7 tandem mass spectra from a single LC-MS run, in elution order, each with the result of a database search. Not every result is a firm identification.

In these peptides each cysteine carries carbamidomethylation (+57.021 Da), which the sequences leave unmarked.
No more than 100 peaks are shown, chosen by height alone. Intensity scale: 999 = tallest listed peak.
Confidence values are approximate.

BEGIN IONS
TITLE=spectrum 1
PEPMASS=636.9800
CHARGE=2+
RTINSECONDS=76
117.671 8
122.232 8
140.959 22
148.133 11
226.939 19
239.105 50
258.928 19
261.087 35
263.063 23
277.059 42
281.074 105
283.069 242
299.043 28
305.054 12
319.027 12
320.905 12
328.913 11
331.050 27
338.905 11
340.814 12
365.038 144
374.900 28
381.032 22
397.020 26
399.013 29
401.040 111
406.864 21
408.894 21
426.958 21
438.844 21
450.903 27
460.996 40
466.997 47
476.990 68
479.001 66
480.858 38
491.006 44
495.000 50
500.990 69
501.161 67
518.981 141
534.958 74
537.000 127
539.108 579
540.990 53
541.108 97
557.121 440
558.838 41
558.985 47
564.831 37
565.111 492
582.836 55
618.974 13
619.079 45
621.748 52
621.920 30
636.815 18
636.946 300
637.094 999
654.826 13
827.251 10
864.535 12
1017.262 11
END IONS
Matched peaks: no assignments
Interpretation: not identified
Observed mass: 1271.945 Da

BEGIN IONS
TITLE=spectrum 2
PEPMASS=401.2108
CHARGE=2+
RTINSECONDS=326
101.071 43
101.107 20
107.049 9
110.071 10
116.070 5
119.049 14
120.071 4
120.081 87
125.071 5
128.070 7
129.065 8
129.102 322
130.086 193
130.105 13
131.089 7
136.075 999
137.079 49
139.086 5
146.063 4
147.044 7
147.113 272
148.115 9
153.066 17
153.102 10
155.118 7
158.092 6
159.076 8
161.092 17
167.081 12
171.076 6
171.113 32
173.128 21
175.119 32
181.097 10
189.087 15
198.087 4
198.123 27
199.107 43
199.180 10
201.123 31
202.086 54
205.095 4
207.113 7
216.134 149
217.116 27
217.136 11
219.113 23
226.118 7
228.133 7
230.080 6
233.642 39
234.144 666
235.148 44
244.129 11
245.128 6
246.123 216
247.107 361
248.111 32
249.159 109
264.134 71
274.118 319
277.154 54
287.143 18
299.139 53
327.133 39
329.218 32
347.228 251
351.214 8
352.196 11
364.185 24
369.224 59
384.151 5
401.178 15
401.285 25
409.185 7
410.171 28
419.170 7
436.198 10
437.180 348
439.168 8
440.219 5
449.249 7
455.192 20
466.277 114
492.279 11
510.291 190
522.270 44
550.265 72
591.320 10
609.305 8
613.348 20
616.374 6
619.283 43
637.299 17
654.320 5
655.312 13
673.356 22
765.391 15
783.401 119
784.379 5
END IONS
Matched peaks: no assignments
Interpretation: no reliable match
Observed mass: 800.407 Da

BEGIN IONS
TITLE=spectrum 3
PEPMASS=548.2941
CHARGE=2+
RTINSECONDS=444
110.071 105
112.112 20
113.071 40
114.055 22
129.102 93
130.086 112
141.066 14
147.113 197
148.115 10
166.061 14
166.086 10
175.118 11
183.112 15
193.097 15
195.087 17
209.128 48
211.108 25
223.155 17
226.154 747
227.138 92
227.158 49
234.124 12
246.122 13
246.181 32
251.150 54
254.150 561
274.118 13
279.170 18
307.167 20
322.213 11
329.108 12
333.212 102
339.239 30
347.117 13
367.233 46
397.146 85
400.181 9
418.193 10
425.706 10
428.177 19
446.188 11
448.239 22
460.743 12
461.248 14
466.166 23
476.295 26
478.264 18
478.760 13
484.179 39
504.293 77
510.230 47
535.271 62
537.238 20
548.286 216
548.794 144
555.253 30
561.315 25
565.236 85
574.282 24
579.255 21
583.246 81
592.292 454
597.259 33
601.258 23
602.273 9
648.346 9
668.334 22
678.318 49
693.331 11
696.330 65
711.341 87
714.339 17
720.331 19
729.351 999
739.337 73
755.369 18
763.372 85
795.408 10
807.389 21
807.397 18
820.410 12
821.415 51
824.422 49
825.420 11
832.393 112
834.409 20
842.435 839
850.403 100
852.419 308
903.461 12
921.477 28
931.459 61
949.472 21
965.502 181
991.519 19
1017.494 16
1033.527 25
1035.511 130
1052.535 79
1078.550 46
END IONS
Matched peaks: no assignments
Interpretation: none found
Observed mass: 1094.574 Da

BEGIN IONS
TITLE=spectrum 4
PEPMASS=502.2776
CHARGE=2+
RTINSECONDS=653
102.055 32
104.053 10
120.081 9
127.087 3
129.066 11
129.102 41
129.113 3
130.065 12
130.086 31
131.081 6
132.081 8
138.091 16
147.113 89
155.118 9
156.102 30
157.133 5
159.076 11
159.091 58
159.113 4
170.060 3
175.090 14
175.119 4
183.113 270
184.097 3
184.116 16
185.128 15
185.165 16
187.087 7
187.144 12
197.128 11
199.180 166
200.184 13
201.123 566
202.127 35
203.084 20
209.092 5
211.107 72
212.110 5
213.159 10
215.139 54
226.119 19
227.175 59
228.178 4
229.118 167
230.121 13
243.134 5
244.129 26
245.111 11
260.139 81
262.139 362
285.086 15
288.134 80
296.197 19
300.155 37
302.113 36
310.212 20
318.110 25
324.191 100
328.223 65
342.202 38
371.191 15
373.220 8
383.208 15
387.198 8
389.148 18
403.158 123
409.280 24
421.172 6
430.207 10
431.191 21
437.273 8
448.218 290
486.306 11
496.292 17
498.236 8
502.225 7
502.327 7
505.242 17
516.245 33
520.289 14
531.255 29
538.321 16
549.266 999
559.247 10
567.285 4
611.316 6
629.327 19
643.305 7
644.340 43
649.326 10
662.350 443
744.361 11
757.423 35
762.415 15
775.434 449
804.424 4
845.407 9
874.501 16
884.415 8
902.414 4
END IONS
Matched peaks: 147.113 [y(1) +K], 262.139 [y(2) +D], 448.218 [y(3) +W], 549.266 [y(4) +T], 662.350 [y(5) +I], 775.434 [y(6) +L], 874.501 [y(7) +V], 229.118 [b(2) +EV], 342.202 [b(3) +L], 129.102 [y(1)-H2O], 130.086 [y(1)-NH3], 244.129 [y(2)-H2O], 245.111 [y(2)-NH3], 430.207 [y(3)-H2O], 431.191 [y(3)-NH3], 531.255 [y(4)-H2O], 644.340 [y(5)-H2O], 757.423 [y(6)-H2O], 211.107 [b(2)-H2O], 324.191 [b(3)-H2O], 437.273 [b(4)-H2O], 538.321 [b(5)-H2O], 102.055 [a(1)], 201.123 [a(2)], 185.165 [int VL-CO], 187.144 [int IT-CO], 197.128 [int IT-H2O], 199.180 [int LI-CO], 213.159 [int VL], 215.139 [int IT], 227.175 [int LI], 260.139 [int TW-CO], 288.134 [int TW], 302.113 [int WD], 310.212 [int LIT-H2O], 328.223 [int LIT], 403.158 [int TWD], 516.245 [int ITWD], 159.091 [W immonium], 200.184 [int LI-CO isotope], 202.127 [a(2) isotope], 212.110 [b(2)-H2O isotope], 228.178 [int LI isotope], 230.121 [b(2) isotope]
Interpretation: EVLITWDK (almost certain)
Mods: none; Formula: C47H74N10O14; Calculated mass: 1002.5386 Da; Intensity explained: 84%; Observed mass: 1002.541 Da

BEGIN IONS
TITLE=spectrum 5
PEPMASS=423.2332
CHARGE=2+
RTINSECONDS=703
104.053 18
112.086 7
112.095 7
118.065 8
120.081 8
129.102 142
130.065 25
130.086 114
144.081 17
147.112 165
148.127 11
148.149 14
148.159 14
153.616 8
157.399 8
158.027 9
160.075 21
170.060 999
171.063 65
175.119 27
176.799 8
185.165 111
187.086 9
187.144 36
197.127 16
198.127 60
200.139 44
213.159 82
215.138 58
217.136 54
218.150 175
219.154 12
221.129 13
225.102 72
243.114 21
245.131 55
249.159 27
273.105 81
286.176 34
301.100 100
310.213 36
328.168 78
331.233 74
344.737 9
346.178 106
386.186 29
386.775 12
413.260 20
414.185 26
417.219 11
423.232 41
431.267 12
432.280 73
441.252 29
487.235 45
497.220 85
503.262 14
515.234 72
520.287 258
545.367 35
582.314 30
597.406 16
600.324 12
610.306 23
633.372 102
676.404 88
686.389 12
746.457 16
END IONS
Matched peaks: no assignments
Interpretation: not identified
Observed mass: 844.452 Da

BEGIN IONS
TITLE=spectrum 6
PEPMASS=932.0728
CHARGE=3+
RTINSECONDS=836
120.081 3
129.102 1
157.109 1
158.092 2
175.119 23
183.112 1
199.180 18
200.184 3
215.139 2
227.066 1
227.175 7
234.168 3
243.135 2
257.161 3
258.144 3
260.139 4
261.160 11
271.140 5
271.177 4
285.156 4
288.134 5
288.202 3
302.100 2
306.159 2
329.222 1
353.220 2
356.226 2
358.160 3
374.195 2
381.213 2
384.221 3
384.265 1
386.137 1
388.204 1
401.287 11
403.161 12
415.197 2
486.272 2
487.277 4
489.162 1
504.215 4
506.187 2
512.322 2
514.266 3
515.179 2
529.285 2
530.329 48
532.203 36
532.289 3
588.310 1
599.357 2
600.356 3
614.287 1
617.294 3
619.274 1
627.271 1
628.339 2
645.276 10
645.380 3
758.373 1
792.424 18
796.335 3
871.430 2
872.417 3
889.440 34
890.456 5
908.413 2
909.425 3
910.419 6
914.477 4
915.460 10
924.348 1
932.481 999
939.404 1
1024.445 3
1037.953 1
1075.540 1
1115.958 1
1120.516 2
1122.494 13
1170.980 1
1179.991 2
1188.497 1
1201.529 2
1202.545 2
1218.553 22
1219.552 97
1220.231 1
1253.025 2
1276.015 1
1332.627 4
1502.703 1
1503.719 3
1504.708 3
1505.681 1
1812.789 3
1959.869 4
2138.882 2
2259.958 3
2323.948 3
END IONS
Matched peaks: no assignments
Interpretation: not identified
Observed mass: 2793.197 Da

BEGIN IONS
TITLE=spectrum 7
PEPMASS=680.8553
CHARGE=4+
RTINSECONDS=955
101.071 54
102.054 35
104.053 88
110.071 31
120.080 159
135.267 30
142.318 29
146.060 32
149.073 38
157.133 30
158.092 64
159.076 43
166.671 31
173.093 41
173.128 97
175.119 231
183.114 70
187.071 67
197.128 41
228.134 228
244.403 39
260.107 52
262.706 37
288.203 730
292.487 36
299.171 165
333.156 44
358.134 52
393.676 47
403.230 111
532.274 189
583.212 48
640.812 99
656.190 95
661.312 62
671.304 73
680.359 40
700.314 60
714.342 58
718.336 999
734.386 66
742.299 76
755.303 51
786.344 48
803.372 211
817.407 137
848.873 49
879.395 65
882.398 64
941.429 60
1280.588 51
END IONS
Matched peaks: no assignments
Interpretation: unidentified
Observed mass: 2719.392 Da

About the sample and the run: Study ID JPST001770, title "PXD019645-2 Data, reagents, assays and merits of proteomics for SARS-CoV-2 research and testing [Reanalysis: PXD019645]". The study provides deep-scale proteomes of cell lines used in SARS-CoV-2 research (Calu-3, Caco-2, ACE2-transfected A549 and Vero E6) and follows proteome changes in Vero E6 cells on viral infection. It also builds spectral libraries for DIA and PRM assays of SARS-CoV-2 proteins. Protease used: trypsin. Spectra from Orbitrap Fusion Lumos.